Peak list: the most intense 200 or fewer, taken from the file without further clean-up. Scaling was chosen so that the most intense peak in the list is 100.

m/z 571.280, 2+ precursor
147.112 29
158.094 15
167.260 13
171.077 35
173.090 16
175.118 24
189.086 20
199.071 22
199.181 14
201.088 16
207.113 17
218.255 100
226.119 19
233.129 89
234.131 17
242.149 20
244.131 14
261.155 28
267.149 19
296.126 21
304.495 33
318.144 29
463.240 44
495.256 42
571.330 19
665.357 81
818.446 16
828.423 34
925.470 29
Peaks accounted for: 147.112 [y1], 261.155 [y2], 495.256 [y4], 665.357 [y6], 828.423 [y7], 925.470 [y8], 463.240 [y8^2], 244.131 [y2-NH3], 199.071 [b2-H2O], 296.126 [b3-H2O], 189.086 [a2], 318.144 [int(PYG)]
Top hit: ESPYGLSFNK - high
Share of listed intensity explained: 45%
Bond coverage: 6 of 9
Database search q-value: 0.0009
Order not shown by the fragments: E1-S2, G5-L6, S7-F8

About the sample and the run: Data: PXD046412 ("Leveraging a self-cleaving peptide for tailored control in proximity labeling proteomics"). This one is from Homo sapiens. The study tests a T2A self-cleaving peptide and a non-cleavable mutant as matched controls for TurboID proximity labeling, so that the protein of interest is present in both experimental and control setups. It is applied to find interactors of the glucocorticoid receptor and the SARS-CoV-2 nucleocapsid and NSP7 proteins in doxycycline-inducible human cells. The sample: material: cells; extract: streptavidin pull-down of biotinylated proteins. Proteins were cut into peptides with trypsin. What were the spectra measured on? Q Exactive HF. The software merged each recognised isotope cluster into one peak at charge 1.